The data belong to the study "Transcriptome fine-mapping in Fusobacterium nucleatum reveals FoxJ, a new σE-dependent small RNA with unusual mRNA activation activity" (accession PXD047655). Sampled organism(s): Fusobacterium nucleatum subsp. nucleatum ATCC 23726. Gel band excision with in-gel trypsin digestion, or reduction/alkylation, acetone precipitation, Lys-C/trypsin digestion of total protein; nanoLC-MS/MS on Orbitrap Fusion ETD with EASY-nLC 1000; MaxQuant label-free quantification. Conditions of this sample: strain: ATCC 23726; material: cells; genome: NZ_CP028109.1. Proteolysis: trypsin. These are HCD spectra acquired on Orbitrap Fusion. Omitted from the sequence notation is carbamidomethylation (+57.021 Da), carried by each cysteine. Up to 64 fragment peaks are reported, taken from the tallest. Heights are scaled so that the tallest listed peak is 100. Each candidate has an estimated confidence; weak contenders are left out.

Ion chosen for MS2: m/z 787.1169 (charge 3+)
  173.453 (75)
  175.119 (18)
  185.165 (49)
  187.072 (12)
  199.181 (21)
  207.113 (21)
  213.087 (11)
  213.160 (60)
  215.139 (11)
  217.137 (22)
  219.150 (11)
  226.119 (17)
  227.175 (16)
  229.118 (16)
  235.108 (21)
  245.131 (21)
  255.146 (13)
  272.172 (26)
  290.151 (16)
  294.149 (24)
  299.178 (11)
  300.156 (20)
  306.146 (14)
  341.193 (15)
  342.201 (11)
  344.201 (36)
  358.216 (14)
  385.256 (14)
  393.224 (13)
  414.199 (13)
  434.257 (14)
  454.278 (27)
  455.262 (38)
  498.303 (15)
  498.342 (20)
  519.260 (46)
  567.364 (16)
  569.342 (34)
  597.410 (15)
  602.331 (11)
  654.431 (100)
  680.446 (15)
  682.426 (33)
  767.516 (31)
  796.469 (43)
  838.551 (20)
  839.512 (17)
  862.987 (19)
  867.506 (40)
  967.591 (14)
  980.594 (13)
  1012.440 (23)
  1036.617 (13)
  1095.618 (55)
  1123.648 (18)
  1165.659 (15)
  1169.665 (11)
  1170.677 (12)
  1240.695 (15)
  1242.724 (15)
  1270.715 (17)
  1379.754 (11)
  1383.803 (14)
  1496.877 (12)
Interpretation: RIIDALNALDVEENILILGHK, probability 0.99
Modifications: none; Formula: C105H179N29O32; Mass error: +0.8 ppm; Intensity explained: 36%; Bonds covered: 13 of 20; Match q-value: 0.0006; Protein match: Bifunctional protein GlmU (glmU, D5RDF8); Location: 33-53; Peptide ends: one end was not made by the enzyme
Assignments:
341.19: y3
454.28: y4
567.36: y5
680.45: y6
1036.62: y9
1165.66: y10
1379.75: y12
498.30: b4
569.34: b5
682.43: b6
796.47: b7
867.51: b8
434.26: b8^2
980.59: b9
1095.62: b10
654.43: a6
839.51: a8
300.16: internal IDA
342.20: internal IID
414.20: internal DALN